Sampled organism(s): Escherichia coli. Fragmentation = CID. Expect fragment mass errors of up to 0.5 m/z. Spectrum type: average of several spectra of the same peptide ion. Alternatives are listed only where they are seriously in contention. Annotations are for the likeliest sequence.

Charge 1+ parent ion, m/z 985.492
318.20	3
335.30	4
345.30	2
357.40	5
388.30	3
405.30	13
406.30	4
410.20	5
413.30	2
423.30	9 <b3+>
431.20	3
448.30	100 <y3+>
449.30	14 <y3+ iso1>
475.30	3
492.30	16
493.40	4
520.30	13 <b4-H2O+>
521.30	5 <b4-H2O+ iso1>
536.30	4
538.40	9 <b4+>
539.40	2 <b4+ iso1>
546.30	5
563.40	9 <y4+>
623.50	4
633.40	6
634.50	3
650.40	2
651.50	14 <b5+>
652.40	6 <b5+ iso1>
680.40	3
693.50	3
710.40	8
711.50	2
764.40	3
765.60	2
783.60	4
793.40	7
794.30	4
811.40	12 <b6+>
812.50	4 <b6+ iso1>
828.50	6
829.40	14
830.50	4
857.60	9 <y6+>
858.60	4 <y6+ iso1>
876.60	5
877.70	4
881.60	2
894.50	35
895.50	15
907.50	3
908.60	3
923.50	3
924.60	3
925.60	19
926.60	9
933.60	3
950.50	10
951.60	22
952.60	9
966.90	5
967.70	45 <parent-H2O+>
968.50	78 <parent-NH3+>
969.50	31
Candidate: KFFDIC[Carbamidomethyl]R (almost certain)
Calculated monoisotopic mass: 984.4851 Da | Matched intensity: 50% | Bonds covered: 5 of 6 | Species: Escherichia coli